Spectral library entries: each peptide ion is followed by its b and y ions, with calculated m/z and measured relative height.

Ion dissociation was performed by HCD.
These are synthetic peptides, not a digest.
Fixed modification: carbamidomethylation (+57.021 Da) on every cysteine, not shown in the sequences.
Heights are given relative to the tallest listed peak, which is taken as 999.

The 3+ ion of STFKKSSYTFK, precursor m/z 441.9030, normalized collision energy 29
147.113 360 y1
189.087 440 b2
198.118 10 y3++
279.650 30 y4++
294.181 250 y2
296.676 20 b5++
323.166 10 y5++
340.192 50 b6++
366.682 20 y6++
383.708 10 b7++
395.229 300 y3
430.729 100 y7++
464.250 20 b4
465.240 20 b8++
494.777 450 y8++
515.764 30 b9++
558.292 190 y4
568.311 999 y9++
589.298 40 b10++
592.345 50 b5
618.835 290 y10++
645.324 150 y5
679.377 20 b6
732.356 300 y6
860.451 390 y7
988.546 40 y8
1030.520 20 b9

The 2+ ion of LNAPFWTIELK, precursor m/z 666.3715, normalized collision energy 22
147.113 60 y1
228.134 959 b2
260.197 90 y2
299.171 869 b3
389.239 80 y3
396.224 10 b4
502.324 60 y4
517.289 500 y8++
543.293 30 b5
552.808 599 y9++
603.371 140 y5
609.830 50 y10++
729.372 30 b6
789.451 110 y6
830.420 10 b7
936.519 100 y7
1033.572 999 y8
1072.546 20 b9
1104.609 330 y9
1185.630 10 b10
1218.652 50 y10

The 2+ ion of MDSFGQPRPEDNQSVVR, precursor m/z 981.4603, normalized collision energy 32
175.119 261 y1
648.836 87 y11++
702.389 391 y6
817.416 43 y7
858.427 999 y15++
919.409 43 b8
1043.512 130 y9
1260.531 217 b11

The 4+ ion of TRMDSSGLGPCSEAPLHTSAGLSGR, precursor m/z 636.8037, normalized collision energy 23
424.700 46 b8++
443.230 31 y9++
453.211 108 b9++
489.278 31 y5
501.737 31 b10++
504.223 15 b4
547.267 999 y16+++
566.274 753 y17+++
581.753 31 b11++
583.817 169 y12++
591.255 15 b5
603.969 46 y18+++
622.976 15 y19+++
625.269 15 b12++
647.347 31 y7
648.339 138 y13++
678.288 31 b6
691.855 353 y14++
725.308 31 b14++
735.309 261 b7
748.395 61 y8
771.870 169 y15++
820.396 538 y16++
848.393 461 b8
848.907 277 y17++
885.454 15 y9
905.415 507 b9
1095.591 31 y11

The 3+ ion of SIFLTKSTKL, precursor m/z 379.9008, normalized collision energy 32
132.102 659 y1
201.123 290 b2
260.197 809 y2
339.213 120 y6++
348.192 70 b3
361.245 180 y3
395.755 170 y7++
448.277 460 y4
461.276 170 b4
469.289 190 y8++
576.372 300 y5
677.419 999 y6
790.503 270 y7
937.572 40 y8

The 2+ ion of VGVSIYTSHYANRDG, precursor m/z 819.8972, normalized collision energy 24
157.097 50 b2
256.166 100 b3
343.198 180 b4
347.167 50 y3
456.282 140 b5
461.210 100 y4
532.247 290 y5
592.260 150 y10++
619.345 70 b6
648.802 190 y11++
692.318 849 y12++
695.311 400 y6
724.868 130 b13++
741.852 330 y13++
770.363 400 y14++
782.381 430 b14++
832.370 370 y7
919.402 440 y8
944.484 140 b9
1020.449 729 y9
1107.547 160 b10
1178.584 90 b11
1183.513 999 y10
1296.597 170 y11
1383.629 210 y12

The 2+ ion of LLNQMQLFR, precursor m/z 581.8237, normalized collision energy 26
175.119 90 y1
227.175 300 b2
322.187 140 y2
341.218 80 b3
411.718 20 y6++
435.271 160 y3
468.740 210 y7++
525.282 90 y8++
563.330 240 y4
600.317 30 b5
694.370 420 y5
728.376 20 b6
822.429 270 y6
936.472 999 y7
1049.556 90 y8

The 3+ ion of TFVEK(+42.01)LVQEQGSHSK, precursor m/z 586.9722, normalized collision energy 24
147.113 30 y1
234.145 10 y2
249.123 200 b2
348.192 40 b3
450.712 20 y8++
500.246 30 y9++
515.257 40 y5
556.788 30 y10++
641.841 110 y11++
643.316 30 y6
647.340 10 b5
706.362 290 y12++
755.897 999 y13++
760.424 40 b6
772.358 50 y7
829.431 40 y14++
900.417 60 y8
999.485 30 y9
1112.569 10 y10

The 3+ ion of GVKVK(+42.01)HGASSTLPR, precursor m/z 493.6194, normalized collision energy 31
157.097 140 b2
175.119 50 y1
272.172 160 y2
285.192 20 b3
330.687 10 y6++
346.216 210 b6++
374.727 240 b7++
384.261 70 b4
385.256 110 y3
410.245 130 b8++
453.761 70 b9++
463.246 360 y9++
486.303 200 y4
497.277 10 b10++
547.801 20 b11++
548.299 350 y10++
554.366 90 b5
573.336 310 y5
597.833 390 y11++
652.870 70 b13++
660.367 659 y6
661.881 999 y12++
691.425 70 b6
731.405 240 y7
788.426 649 y8
819.484 20 b8
925.485 190 y9
1095.591 30 y10

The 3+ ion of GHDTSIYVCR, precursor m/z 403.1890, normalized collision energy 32
175.119 310 y1
195.088 270 b2
217.613 40 y3++
299.144 40 y4++
310.115 170 b3
335.150 579 y2
411.162 110 b4
434.218 909 y3
498.194 270 b5
597.281 999 y4
611.278 130 b6
710.365 30 y5
774.342 20 b7